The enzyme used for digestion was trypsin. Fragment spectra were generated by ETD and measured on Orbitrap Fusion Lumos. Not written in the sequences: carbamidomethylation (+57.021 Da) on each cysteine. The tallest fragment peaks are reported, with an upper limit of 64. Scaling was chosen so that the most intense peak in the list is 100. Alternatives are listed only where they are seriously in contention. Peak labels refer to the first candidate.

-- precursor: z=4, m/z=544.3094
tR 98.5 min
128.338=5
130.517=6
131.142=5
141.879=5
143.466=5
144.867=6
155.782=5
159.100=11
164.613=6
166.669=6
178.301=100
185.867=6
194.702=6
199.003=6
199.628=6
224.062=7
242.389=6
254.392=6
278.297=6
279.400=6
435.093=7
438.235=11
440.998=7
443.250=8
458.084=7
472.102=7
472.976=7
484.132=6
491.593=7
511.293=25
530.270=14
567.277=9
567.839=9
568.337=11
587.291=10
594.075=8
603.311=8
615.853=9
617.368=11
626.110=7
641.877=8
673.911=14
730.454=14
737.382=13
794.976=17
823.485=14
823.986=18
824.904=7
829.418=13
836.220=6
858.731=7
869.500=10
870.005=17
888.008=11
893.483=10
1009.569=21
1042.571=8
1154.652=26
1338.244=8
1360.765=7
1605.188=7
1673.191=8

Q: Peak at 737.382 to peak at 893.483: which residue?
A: The spacing comes out at 156.101. That corresponds to arginine (R), residue mass 156.101.

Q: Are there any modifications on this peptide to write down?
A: Negative.

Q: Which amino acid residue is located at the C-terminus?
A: R = arginine.

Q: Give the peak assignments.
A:
603.311: y_5
159.100: z_1
530.270: z_4
587.291: z_5
829.418: z_7
1154.652: z_10
641.877: z_11^2
869.500: z_15^2
438.235: c_3
567.277: c_4
737.382: c_6
893.483: c_7
511.293: c_8^2
567.839: c_9^2
617.368: c_10^2
673.911: c_11^2
730.454: c_12^2
794.976: c_13^2
823.485: c_14^2
888.008: c_15^2
1042.571: z_9+1
568.337: c_9^2 M+1
823.986: c_14^2 M+1
870.005: z_15^2 M+1

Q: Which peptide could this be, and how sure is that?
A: KYEEVARKLVILEGELER
Confidence: 99%
Also possible: none in contention

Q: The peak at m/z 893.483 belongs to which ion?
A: m/z 893.483, ion c_7, the first 7 residues (KYEEVAR), charge 1+.

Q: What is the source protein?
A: Tropomyosin beta chain (TPM2, P07951), residues 161 to 178 (shared; other genes: 1).

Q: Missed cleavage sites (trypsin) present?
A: Yes; the enzyme missed 3, after K1, R7 and K8.

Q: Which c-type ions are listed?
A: c3, c4, c6, c7, c8, c9, c10, c11, c12, c13, c14 and c15.